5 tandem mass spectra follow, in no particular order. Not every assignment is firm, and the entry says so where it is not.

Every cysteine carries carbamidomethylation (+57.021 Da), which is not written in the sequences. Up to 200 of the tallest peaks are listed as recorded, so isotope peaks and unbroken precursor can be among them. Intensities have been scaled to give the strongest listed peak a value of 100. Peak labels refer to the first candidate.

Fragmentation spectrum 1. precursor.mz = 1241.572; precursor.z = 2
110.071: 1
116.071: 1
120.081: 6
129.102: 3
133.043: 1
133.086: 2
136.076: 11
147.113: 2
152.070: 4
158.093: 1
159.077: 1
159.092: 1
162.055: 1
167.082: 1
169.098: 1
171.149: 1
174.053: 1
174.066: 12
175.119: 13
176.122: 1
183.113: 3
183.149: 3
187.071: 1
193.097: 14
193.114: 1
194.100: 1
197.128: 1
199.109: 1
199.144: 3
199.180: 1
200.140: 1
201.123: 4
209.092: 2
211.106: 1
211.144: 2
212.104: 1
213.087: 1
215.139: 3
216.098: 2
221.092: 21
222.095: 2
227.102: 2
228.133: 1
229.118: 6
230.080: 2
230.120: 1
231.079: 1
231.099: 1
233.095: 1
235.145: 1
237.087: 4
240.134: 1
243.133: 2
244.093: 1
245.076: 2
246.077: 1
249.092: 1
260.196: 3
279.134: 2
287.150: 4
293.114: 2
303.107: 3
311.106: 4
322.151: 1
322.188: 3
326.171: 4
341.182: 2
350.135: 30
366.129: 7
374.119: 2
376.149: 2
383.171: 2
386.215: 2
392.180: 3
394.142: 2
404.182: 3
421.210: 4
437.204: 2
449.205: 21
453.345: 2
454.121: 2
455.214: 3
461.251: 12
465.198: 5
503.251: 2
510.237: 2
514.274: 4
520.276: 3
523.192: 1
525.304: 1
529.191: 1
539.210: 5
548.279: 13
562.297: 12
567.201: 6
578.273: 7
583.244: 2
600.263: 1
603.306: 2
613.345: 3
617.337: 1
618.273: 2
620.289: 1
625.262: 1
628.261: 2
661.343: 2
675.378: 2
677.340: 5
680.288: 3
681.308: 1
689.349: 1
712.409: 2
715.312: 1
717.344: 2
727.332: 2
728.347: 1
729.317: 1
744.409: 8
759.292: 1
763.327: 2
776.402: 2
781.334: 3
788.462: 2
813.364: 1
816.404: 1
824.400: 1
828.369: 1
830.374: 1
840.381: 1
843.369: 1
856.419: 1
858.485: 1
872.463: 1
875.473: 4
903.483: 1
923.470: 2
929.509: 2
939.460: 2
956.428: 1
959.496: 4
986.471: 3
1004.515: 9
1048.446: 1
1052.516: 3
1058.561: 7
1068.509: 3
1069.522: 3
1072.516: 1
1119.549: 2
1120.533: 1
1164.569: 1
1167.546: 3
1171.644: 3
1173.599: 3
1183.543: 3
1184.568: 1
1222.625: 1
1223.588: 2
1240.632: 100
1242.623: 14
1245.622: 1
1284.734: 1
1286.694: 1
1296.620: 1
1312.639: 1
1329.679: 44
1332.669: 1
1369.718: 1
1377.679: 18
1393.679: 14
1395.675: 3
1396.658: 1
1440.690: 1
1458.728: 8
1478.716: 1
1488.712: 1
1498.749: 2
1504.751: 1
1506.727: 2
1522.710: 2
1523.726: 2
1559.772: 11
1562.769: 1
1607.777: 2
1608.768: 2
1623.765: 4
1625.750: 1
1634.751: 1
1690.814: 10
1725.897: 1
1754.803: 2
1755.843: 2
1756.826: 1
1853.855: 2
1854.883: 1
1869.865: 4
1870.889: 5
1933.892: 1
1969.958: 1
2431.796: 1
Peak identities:
* 175.119 = y1 +R
* 322.188 = y2 +F
* 548.279 = y4 +PE
* 744.409 = y6 +PV
* 872.463 = y7 +Q
* 959.496 = y8 +S
* 1058.561 = y9 +V
* 1173.599 = y10 +D
* 1562.769 = y13 +EM[Oxidation]I
* 159.077 = b2 +TG
* 1048.446 = b10
* 1933.892 = b18
* 158.093 = y1-17
* 1369.718 = y12-64
* 1498.749 = y13-64
* 1870.889 = y16-64
* 240.134 = b3-18
* 341.182 = b4-18
* 830.374 = b8-18
* 120.081 = F immonium
* 159.092 = W immonium
* 176.122 = y1+i
ID: TGVTSTDWAEM[Oxidation]IDVSQPVPEFR selected as M+1 (0.65); none of these (0.35)

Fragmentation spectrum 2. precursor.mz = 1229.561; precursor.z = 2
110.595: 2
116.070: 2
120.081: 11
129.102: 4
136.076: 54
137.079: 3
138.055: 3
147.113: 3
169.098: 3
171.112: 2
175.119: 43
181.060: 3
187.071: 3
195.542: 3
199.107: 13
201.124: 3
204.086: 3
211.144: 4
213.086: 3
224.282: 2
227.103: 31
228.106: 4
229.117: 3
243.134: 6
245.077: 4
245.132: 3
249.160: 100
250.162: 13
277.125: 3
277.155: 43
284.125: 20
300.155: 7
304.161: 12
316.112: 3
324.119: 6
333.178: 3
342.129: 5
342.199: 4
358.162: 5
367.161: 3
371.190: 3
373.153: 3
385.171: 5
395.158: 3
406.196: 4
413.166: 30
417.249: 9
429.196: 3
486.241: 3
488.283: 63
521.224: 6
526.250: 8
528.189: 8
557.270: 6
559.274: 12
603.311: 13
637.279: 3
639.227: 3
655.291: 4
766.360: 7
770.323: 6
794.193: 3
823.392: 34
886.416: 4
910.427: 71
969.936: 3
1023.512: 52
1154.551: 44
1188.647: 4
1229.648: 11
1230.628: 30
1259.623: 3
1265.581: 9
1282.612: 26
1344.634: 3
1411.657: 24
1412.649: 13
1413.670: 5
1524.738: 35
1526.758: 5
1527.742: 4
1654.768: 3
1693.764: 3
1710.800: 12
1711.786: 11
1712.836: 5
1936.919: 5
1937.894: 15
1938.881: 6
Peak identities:
* 175.119 = y1 +R
* 304.161 = y2 +E
* 417.249 = y3 +L
* 488.283 = y4 +A
* 603.311 = y5 +D
* 823.392 = y7 +GY
* 910.427 = y8 +S
* 1023.512 = y9 +L
* 1154.551 = y10 +M
* 1282.612 = y11 +Q
* 1411.657 = y12 +E
* 1524.738 = y13 +L
* 1710.800 = y15 +GE
* 277.155 = b2 +YI
* 406.196 = b3 +E
* 521.224 = b4 +D
* 1265.581 = y11-17
* 1693.764 = y15-17
* 249.160 = a2
* 187.071 = internal EG
* 199.107 = internal PE-28
* 201.124 = internal LS
* 213.086 = internal DP
* 227.103 = internal PE
* 243.134 = internal IE
* 245.077 = internal ED
* 245.132 = internal ML
* 284.125 = internal PEG
* 300.155 = internal GEL
* 316.112 = internal EGE
* 324.119 = internal EDP-18
* 342.129 = internal EDP
* 358.162 = internal IED
* 371.190 = internal LEQ
* 413.166 = internal PEGE
* 429.196 = internal EGEL
* 526.250 = internal PEGEL
* 655.291 = internal PEGELE
* 136.076 = Y immonium
* 137.079 = Y immonium+i
* 228.106 = internal PE+i
* 250.162 = a2+i
* 1412.649 = y12+i
ID: YIEDPEGELEQMLSGYDALER selected as M+1 (0.99)

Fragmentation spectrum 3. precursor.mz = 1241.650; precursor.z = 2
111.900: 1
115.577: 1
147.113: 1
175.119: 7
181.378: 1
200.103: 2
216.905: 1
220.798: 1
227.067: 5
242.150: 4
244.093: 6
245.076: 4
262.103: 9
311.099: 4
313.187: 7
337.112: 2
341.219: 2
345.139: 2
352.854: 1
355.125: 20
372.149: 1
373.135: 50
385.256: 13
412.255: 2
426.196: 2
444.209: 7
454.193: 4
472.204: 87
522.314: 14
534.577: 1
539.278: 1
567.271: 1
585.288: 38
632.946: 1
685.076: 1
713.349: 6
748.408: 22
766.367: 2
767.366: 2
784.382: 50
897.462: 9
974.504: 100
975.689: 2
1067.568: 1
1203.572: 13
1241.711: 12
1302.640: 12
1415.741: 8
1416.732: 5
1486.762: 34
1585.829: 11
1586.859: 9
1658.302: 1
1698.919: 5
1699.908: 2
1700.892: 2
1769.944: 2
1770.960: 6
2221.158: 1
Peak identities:
* 175.119 = y1 +R
* 385.256 = y3 +PL
* 522.314 = y4 +H
* 748.408 = y6 +PE
* 974.504 = y8 +PE
* 1203.572 = y10 +ND
* 1302.640 = y11 +V
* 1486.762 = y13 +AL
* 1585.829 = y14 +V
* 1698.919 = y15 +L
* 1769.944 = y16 +A
* 245.076 = b2 +[Formyl]-TD
* 373.135 = b3 +Q
* 472.204 = b4 +V
* 585.288 = b5 +I
* 713.349 = b6 +Q
* 784.382 = b7 +A
* 897.462 = b8 +L
* 1067.568 = b10 +VA
* 227.067 = b2-18
* 355.125 = b3-18
* 454.193 = b4-18
* 567.271 = b5-18
* 766.367 = b7-18
* 345.139 = a3
* 444.209 = a4
* 200.103 = internal QA
* 242.150 = internal IQ
* 244.093 = internal DQ
* 313.187 = internal IQA
* 341.219 = internal QVI
* 412.255 = internal VIQA
* 426.196 = internal VNDP
* 1699.908 = y15+i
ID: [Formyl]-TDQVIQALVALVNDPEPEHPLR (0.90)

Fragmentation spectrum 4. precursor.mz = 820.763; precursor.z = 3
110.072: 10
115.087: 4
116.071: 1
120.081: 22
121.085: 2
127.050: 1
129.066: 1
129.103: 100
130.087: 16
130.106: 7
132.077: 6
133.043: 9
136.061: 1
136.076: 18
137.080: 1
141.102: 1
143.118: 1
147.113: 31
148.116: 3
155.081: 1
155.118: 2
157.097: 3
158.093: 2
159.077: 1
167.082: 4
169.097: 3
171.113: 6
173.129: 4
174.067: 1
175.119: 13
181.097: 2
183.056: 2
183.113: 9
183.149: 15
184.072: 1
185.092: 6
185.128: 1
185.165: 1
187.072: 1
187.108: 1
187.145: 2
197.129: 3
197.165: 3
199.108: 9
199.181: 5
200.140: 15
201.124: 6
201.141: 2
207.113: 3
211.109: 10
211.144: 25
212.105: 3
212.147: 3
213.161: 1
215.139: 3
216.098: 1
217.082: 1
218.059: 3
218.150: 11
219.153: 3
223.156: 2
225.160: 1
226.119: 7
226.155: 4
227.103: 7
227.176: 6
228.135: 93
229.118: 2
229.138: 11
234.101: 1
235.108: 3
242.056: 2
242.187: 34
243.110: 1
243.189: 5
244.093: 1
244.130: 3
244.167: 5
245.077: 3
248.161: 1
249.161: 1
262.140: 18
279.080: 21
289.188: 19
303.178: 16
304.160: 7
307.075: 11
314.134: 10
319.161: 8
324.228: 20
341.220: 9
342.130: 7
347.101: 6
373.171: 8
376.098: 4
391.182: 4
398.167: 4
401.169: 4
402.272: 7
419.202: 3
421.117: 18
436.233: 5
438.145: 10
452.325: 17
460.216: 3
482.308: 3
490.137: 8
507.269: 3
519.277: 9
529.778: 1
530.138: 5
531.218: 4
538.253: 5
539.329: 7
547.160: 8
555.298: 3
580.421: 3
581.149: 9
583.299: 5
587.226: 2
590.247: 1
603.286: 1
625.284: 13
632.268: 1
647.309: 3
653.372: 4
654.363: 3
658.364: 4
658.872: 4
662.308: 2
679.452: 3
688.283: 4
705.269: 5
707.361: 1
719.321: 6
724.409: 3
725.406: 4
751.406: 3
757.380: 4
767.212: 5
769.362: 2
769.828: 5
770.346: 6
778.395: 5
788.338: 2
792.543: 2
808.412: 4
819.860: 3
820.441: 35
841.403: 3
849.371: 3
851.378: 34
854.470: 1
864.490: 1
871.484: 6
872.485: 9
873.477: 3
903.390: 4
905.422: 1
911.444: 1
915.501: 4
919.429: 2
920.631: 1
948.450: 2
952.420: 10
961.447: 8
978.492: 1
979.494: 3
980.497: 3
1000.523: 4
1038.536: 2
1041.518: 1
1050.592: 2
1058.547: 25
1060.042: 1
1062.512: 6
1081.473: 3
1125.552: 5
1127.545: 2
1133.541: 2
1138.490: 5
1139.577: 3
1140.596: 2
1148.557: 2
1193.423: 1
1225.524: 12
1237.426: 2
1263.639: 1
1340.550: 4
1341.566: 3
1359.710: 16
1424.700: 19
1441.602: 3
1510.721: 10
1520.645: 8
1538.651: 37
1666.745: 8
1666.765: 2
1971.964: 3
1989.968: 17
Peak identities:
* 147.113 = y1 +K
* 262.140 = y2 +D
* 391.182 = y3 +E
* 538.253 = y4 +F
* 625.284 = y5 +S
* 851.378 = y7 +PE
* 952.420 = y8 +T
* 1081.473 = y9 +E
* 1138.490 = y10 +G
* 1225.524 = y11 +S
* 1340.550 = y12 +D
* 1441.602 = y13 +T
* 1538.651 = y14 +P
* 769.828 = y14^2
* 1666.745 = y15 +K
* 1989.968 = y18 +PIL
* 228.135 = b2 +LN
* 341.220 = b3 +I
* 679.452 = b6 +KPI
* 792.543 = b7 +L
* 920.631 = b8 +K
* 129.103 = y1-18
* 130.087 = y1-17
* 244.130 = y2-18
* 373.171 = y3-18
* 1520.645 = y14-18
* 1971.964 = y18-18
* 211.109 = b2-17
* 226.155 = b4-18^2
* 200.140 = a2
* 314.134 = internal PTD
* 324.228 = internal PIL
* 401.169 = internal PTDS
* 452.325 = internal IKPI
* 590.247 = internal PESFE
* 705.269 = internal PESFED
* 120.081 = F immonium
* 121.085 = F immonium+i
* 130.106 = y1-18+i
* 148.116 = y1+i
* 201.141 = a2+i
* 229.138 = b2+i
ID: LNIKPILKPTDSGETPESFEDK selected as M+2 (0.99)

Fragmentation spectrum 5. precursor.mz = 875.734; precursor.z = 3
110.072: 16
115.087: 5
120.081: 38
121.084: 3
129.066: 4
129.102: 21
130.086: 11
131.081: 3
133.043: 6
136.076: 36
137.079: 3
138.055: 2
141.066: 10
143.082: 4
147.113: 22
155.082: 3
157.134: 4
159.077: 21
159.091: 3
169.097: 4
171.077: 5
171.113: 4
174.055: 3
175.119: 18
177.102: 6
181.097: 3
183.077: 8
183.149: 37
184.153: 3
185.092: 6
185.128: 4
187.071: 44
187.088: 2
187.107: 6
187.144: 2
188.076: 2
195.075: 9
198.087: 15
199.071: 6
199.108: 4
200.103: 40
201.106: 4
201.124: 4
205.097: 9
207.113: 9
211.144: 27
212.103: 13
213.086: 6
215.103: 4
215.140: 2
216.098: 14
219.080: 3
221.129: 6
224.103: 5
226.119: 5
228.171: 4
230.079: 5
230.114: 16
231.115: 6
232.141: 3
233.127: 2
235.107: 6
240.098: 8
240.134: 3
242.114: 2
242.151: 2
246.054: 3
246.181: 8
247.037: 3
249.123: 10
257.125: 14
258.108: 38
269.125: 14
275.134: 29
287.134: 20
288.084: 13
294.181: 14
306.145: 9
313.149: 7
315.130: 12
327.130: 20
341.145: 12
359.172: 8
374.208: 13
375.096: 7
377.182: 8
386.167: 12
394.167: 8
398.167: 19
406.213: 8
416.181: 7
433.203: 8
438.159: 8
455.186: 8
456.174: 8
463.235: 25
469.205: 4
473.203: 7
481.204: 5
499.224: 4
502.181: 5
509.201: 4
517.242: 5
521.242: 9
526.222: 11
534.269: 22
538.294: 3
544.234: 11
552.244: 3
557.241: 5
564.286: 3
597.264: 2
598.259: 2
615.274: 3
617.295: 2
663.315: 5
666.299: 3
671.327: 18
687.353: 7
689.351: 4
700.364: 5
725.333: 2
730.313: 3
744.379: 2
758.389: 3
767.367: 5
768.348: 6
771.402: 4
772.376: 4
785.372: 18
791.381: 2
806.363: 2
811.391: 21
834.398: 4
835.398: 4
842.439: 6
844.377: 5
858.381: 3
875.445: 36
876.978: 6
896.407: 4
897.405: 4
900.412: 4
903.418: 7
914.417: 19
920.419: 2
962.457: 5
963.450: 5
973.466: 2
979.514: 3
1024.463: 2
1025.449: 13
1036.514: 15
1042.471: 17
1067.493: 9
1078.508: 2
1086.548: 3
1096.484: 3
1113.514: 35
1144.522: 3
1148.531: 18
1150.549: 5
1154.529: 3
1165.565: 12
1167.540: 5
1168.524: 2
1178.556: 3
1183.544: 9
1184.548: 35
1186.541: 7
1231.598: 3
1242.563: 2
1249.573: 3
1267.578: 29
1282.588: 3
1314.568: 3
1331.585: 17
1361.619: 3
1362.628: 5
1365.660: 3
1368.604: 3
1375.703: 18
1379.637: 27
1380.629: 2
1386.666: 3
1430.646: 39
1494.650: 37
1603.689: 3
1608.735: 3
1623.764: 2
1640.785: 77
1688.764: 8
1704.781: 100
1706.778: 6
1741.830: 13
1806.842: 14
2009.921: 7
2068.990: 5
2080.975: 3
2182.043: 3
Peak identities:
* 147.113 = y1 +K
* 246.181 = y2 +V
* 406.213 = y3 +C
* 463.235 = y4 +G
* 534.269 = y5 +A
* 671.327 = y6 +H
* 785.372 = y7 +N
* 914.417 = y8 +E
* 1042.471 = y9 +Q
* 1113.514 = y10 +A
* 1184.548 = y11 +A
* 1331.585 = y12 +M[Oxidation]
* 666.299 = y12^2
* 1494.650 = y13 +Y
* 1704.781 = y15 +PL
* 903.418 = y16^2 +T
* 2009.921 = y18 +GF
* 2080.975 = y19 +A
* 187.071 = b2 +AD
* 258.108 = b3 +A
* 386.167 = b4 +Q
* 473.203 = b5 +S
* 544.234 = b6 +A
* 615.274 = b7 +A
* 920.419 = b10 +GFT
* 129.102 = y1-18
* 130.086 = y1-17
* 228.171 = y2-18
* 517.242 = y5-17
* 768.348 = y7-17
* 896.407 = y8-18
* 1024.463 = y9-18
* 1025.449 = y9-17
* 1096.484 = y10-17
* 1267.578 = y12-64
* 1314.568 = y12-17
* 1430.646 = y13-64
* 1640.785 = y15-64
* 844.377 = y15-17^2
* 1741.830 = y16-64
* 1067.493 = y20-18^2
* 240.098 = b3-18
* 455.186 = b5-18
* 456.174 = b5-17
* 526.222 = b6-18
* 597.264 = b7-18
* 159.077 = a2
* 230.114 = a3
* 115.087 = internal AA-28
* 129.066 = internal AG
* 143.082 = internal AA
* 171.113 = internal TP-28
* 177.102 = internal GF-28
* 181.097 = internal TP-18
* 183.149 = internal PL-28
* 198.087 = internal QS-18
* 199.108 = internal TP
* 200.103 = internal AQ
* 205.097 = internal GF
* 211.144 = internal PL
* 216.098 = internal QS
* 219.080 = internal M[Oxidation]A
* 221.129 = internal FT-28
* 231.115 = internal FT-18
* 249.123 = internal FT
* 269.125 = internal AQS-18
* 287.134 = internal AQS
* 306.145 = internal GFT
* 315.130 = internal DAQ
* 374.208 = internal PLY
* 377.182 = internal AGFT
* 521.242 = internal PLYM[Oxidation]
* 663.315 = internal PLYM[Oxidation]AA
* 110.072 = H immonium
* 120.081 = F immonium
* 133.043 = C(cam) immonium
* 136.076 = Y immonium
* 121.084 = F immonium+i
* 137.079 = Y immonium+i
* 184.153 = internal PL-28+i
* 201.106 = internal AQ+i
* 897.405 = y8-18+i
ID: ADAQSAAGFTPLYM[Oxidation]AAQENHAGCVK selected as M+1 (0.99)

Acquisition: The study covers Spodoptera frugiperda and Trichoplusia ni. Enzyme used for proteolysis: trypsin. Where isotope peaks gave a fragment's charge, it was converted to its singly charged m/z.